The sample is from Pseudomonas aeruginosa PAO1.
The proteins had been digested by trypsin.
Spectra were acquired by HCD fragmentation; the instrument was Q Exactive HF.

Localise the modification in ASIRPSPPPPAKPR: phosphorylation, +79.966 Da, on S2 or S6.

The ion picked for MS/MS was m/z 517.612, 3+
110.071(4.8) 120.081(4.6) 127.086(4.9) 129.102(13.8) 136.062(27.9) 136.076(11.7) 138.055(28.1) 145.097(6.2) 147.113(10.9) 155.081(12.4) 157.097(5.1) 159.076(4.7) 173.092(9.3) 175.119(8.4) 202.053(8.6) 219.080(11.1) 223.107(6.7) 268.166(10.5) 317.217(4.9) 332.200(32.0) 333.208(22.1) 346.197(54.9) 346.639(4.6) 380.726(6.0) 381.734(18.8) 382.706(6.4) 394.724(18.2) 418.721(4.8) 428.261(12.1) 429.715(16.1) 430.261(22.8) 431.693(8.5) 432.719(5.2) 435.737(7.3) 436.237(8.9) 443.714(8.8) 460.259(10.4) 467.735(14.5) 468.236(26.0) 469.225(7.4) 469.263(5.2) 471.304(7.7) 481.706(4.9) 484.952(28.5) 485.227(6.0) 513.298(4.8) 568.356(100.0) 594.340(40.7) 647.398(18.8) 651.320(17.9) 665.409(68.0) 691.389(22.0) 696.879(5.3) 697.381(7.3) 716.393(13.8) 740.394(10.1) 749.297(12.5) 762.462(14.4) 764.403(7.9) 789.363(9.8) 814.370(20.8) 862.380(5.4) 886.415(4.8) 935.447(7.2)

The ion evidence from b2 at 159.076, b4 at 428.261 and y12^2 at 696.879 matches a modified S6 and not a modification on S2. S6 is the site: ASIRPS[Phospho]PPPPAKPR.

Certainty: high
Fragment assignments: 159.076 b2; 175.119 y1; 333.208 y6^2; 346.197 b7-H3PO4^2; 381.734 y7^2; 394.724 b8-H3PO4^2; 428.261 b4; 430.261 y8^2; 443.714 b8^2; 471.304 y4; 484.952 p-H3PO4^3; 513.298 y10-H3PO4^2; 568.356 y5; 594.340 b6-H3PO4; 665.409 y6; 691.389 b7-H3PO4; 696.879 y12^2; 697.381 y12^2 iso1; 740.394 y13^2; 762.462 y7; 789.363 b7; 886.415 b8